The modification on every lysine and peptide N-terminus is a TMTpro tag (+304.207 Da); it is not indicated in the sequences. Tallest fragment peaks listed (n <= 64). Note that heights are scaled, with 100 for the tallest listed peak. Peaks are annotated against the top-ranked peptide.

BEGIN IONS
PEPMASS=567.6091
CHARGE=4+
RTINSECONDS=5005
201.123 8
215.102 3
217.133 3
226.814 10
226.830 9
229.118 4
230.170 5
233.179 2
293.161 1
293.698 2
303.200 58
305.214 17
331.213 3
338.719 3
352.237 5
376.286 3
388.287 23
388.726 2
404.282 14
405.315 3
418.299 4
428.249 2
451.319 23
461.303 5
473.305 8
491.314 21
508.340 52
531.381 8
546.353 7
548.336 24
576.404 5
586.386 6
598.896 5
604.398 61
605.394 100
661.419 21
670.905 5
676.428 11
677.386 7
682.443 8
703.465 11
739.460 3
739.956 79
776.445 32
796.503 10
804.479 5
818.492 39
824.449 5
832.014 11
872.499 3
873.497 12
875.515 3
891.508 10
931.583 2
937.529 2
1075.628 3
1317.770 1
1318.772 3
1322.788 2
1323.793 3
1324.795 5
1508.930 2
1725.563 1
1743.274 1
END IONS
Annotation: 451.319: y1 | 508.340: y2 | 605.394: y3 | 303.200: y3^2+ | 676.428: y4 | 338.719: y4^2+ | 404.282: b1 | 491.314: b2 | 604.398: b3 | 703.465: b4 | 818.492: b5 | 931.583: b6 | 682.443: b7^2+ | 739.956: b8^2+ | 796.503: b9^2+ | 832.014: b10^2+ | 473.305: b2-H2O | 586.386: b3-H2O | 376.286: a1 | 576.404: a3 | 201.123: SL internal | 215.102: VD internal | 229.118: DL internal | 548.336: KD internal | 661.419: DLK internal | 776.445: DLKD internal | 305.214: tag ion
Match: VSLVDLKDLAPGK
Estimated probability: 0.99
Modified residues: only the fixed ones | Elemental formula: C85[13C]21H182N18[15N]6O28 | Error: -0.4 ppm | Share of listed intensity explained: 78% | Cleavages seen: 12 of 12 | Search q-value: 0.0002 | Source protein: Aconitate hydratase A (leuC, Q6MJJ3) | Residues: 698-710 | Neutral mass: 2266.407 Da | Order taken from the database: none

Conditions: This one is from Bdellovibrio bacteriovorus HD100. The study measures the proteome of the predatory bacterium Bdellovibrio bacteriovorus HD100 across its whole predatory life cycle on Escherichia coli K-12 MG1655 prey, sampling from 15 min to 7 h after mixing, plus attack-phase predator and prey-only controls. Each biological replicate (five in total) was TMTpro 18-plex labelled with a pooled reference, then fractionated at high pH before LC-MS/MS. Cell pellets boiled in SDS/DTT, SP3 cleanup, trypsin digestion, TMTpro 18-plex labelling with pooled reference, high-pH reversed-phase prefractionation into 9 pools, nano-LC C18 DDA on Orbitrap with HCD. Experimental condition: strain: HD100 and K-12 MG1655; material: cell pellet; genotype: wild type; medium: Ca/HEPES buffer. The sample was digested using trypsin. Spectrometer: Orbitrap Fusion Lumos.